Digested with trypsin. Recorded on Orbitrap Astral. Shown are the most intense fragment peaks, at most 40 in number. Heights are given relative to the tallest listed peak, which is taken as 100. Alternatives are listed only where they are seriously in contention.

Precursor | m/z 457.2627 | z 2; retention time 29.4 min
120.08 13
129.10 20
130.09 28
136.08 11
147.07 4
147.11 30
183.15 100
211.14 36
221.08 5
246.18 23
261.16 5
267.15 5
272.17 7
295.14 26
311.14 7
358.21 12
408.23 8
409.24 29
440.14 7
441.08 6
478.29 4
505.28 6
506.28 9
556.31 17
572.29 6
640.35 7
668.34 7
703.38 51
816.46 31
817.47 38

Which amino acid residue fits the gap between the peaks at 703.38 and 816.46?
The gap amounts to 113.08; the matching residue is leucine or isoleucine (L/I) at residue mass 113.08.

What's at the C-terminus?
K, that is, lysine.

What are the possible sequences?
1. PLFFYVK 99%

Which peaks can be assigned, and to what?
y1 (147.11); y2 (246.18); y3 (409.24); y4 (556.31); y5 (703.38); y6 (816.46); b2 (211.14); b3 (358.21); b4 (505.28); b5 (668.34); y1-H2O (129.10); y1-NH3 (130.09); a2 (183.15); a5 (640.35); int LF (261.16); int FF-CO (267.15); int FF (295.14); int FY (311.14); int LFF (408.23); imm. F (120.08); imm. Y (136.08)